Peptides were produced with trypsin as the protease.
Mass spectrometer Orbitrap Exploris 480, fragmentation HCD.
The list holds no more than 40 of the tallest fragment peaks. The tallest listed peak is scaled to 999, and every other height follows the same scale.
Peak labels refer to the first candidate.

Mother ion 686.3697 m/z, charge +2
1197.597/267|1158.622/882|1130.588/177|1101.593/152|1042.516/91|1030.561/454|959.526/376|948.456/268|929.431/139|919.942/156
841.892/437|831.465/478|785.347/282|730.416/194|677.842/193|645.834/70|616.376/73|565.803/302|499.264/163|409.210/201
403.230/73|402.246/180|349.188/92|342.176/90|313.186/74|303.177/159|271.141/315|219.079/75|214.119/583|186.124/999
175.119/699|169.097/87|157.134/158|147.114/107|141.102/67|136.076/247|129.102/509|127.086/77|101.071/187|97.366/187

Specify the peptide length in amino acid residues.
It has 14 residues.

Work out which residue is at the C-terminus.
Arginine, R.

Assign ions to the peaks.
186.124 a_2+, 1158.622 y_12+, 175.119 y_1+, 214.119 b_2+, 831.465 y_8+, 1030.561 y_10+, 959.526 y_9+, 271.141 b_3+, 730.416 y_7+, 101.071 immonium Q, 402.246 y_4+, 303.177 y_3+, 1101.593 y_11+, 342.176 b_4+, 616.376 y_6+

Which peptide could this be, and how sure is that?
NVGAAQTNTIVGAR
Match probability: 0.99
Competing matches: none

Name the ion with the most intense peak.
It is a_2+ at m/z 186.124: the first 2 residues (NV), charge 1+, minus CO.

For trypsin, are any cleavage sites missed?
None were missed.

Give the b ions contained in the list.
b2, b3 and b4.

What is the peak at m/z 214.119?
The peak at m/z 214.119 is the ion b_2+, which here means the first 2 residues (NV), charge 1+.